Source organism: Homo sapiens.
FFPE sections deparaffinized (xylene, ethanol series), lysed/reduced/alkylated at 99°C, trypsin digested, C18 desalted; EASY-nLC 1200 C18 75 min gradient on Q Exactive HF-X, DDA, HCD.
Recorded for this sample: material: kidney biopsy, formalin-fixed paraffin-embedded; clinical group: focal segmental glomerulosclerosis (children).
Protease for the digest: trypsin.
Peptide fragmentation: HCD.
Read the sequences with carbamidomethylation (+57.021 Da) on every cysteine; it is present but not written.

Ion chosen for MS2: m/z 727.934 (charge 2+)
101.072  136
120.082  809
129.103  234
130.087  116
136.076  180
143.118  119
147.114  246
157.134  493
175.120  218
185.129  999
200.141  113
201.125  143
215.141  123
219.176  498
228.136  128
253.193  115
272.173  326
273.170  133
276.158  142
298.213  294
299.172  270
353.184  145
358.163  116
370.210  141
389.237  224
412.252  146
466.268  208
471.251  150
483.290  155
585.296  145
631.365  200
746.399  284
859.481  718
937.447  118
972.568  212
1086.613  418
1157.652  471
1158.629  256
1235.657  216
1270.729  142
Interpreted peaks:
| m/z | ion |
|---|---|
| 129.10 | y(1)-H2O |
| 130.09 | y(1)-NH3 |
| 147.11 | y(1) |
| 157.13 | a(2) |
| 185.13 | b(2) |
| 200.14 | NI-CO internal |
| 228.14 | NI internal |
| 276.16 | y(2) |
| 298.21 | b(3) |
| 299.17 | IAN internal |
| 358.16 | IDE internal |
| 370.21 | AIAN internal |
| 389.24 | y(3) |
| 466.27 | b(5)-NH3 |
| 471.25 | IIDE internal |
| 483.29 | b(5) |
| 631.37 | y(5) |
| 746.40 | y(6) |
| 859.48 | y(7) |
| 972.57 | y(8) |
| 1086.61 | y(9) |
| 1157.65 | y(10) |
| 1270.73 | y(11) |
Potential peptides:
1) IAIANIIDEIIEK | 99%
Modified residues: none | Monoisotopic mass: 1453.8392 Da | Bond coverage: 10 of 12 | Organism: Homo sapiens | Order not fixed by the main ion series: I1-A2, E9-I10